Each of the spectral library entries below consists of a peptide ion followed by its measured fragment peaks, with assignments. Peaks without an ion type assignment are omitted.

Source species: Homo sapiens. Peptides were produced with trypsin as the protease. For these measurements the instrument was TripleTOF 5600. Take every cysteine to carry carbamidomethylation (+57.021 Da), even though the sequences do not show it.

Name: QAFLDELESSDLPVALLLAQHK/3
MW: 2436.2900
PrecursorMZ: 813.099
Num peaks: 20
86.098 50 imm. L/I
120.080 75 imm. F
284.167 41 y2
347.169 100 b3
443.217 33 b4-NH3
460.252 35 b4
483.270 52 y4
545.333 41 y10++
558.240 33 b5-NH3
596.344 44 y5
687.300 38 b6-NH3
704.328 41 b6
709.432 83 y6
800.388 33 b7-NH3
822.510 44 y7
893.539 29 y8
946.443 52 b8
1119.574 27 y20++
1217.518 83 b11-H2O
1404.808 19 y13
Posterior probability: 99%

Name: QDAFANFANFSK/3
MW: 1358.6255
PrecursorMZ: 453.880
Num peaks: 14
216.134 12 y2-H2O
227.067 16 b2-NH3
234.143 30 y2
244.091 16 b2
315.132 30 b3
381.209 28 y3
462.198 28 b4
478.228 16 y4-NH3
495.252 100 y4
533.240 26 b5
566.288 44 y5
630.239 18 b6-NH3
647.284 31 b6
713.358 34 y6
Posterior probability: 99%